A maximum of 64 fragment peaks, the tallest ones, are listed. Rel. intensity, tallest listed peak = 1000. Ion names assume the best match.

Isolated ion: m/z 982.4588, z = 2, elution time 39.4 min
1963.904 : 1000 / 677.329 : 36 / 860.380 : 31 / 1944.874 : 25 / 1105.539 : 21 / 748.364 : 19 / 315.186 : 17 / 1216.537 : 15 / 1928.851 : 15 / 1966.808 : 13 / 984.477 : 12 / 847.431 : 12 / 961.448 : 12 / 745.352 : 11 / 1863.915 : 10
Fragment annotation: y5 (677.329) | y6 (748.364) | y7 (847.431) | b2 (315.186) | b6 (745.352) | b7 (860.380) | b10 (1216.537) | precursor (1963.904)
Possible peptides:
* WKSDEVDEQVAC[Propionamide]QEVK - 90%
Error: +1.9 ppm | Explained intensity: 91% | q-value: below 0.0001 | From protein: A-kinase anchor protein 12 (AKAP12, Q02952) | Observed mass: 1962.903 Da | Residues whose order the peaks leave open: W1-K2, S3-V6, E8-Q9, C12-K16

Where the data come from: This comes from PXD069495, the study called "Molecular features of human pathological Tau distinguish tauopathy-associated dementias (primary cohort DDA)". This sample is of Homo sapiens origin. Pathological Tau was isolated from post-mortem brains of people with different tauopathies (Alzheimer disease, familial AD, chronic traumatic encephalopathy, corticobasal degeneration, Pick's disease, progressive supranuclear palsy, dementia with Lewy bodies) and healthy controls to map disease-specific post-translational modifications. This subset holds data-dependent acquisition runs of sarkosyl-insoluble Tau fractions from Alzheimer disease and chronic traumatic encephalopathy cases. Sample conditions: material: cerebral cortex; clinical group: Alzheimer disease; extract: sarkosyl-insoluble fraction. The protease here was trypsin. The instrument used was timsTOF Pro.